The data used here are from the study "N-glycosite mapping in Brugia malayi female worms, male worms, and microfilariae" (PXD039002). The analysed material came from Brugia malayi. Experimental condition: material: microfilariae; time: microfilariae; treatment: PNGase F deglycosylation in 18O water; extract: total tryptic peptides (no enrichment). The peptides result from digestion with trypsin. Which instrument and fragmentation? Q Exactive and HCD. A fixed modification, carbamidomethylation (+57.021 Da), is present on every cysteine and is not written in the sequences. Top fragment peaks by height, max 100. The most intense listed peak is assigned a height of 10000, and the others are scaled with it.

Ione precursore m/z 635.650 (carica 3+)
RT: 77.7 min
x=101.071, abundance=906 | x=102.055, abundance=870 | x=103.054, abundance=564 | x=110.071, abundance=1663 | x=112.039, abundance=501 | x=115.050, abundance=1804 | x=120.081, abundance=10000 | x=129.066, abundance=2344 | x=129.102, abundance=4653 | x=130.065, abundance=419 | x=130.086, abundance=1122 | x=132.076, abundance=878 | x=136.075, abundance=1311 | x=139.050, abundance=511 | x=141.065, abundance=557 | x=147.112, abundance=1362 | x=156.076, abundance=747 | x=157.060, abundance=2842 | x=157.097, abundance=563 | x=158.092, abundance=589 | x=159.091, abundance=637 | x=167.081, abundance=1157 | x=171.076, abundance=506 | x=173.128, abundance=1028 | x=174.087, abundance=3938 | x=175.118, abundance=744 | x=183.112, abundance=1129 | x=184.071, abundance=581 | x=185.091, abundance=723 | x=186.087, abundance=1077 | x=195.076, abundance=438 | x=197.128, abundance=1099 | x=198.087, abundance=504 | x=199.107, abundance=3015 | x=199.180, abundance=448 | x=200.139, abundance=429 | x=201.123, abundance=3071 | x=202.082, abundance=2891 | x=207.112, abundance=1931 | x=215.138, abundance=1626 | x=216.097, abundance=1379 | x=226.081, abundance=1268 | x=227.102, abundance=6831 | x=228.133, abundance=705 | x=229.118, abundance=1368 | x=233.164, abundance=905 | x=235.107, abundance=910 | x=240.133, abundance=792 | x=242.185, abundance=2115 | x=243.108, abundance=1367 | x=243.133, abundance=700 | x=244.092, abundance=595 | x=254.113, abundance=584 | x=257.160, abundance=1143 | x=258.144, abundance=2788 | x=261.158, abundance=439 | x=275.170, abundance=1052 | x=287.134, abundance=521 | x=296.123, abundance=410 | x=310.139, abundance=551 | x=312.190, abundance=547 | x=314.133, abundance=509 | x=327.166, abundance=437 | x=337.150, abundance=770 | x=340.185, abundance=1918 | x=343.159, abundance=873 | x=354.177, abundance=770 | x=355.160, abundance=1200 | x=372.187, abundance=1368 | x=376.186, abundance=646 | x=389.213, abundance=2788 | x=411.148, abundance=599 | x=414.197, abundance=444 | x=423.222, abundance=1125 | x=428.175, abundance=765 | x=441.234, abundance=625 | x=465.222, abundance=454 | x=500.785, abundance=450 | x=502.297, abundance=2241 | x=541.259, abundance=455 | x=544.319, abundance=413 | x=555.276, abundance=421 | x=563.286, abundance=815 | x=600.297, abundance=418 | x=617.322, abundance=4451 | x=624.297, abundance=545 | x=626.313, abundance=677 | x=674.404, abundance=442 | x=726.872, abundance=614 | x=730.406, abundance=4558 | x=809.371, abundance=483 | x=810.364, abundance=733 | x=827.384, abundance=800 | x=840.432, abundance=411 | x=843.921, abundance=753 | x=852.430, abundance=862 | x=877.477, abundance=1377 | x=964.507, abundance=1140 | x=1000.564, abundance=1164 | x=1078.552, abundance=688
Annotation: 101.071 is imm. Q, 102.055 is imm. E, 120.081 is imm. F, 129.102 is y1-H2O, 130.086 is y1-NH3, 147.112 is y1, 174.087 is a2, 184.071 is b2-H2O, 202.082 is b2, 257.160 is y2-H2O, 258.144 is y2-NH3, 275.170 is y2, 287.134 is internal-TNA, 296.123 is internal-SPE-H2O, 314.133 is internal-SPE, 340.185 is internal-PEI, 343.159 is internal-DIN, 372.187 is y3-NH3, 376.186 is internal-FLD, 389.213 is y3, 411.148 is b4-NH3, 428.175 is b4, 441.234 is internal-PEIT, 502.297 is y4, 541.259 is b5, 555.276 is internal-PEITN, 600.297 is y5-NH3, 617.322 is y5, 624.297 is b6-H2O, 626.313 is internal-PEITNA, 730.406 is y6, 809.371 is b8-H2O, 810.364 is b8-NH3, 827.384 is b8, 843.921 is y15-NH3^2+, 852.430 is y15^2+, 877.477 is y7, 964.507 is y8, 1078.552 is y9
Match: NSPEITNANSFLDINQK (firm)
Mods: none
Chemical formula: C81H129N23O30
Monoisotopic mass: 1903.9276 Da
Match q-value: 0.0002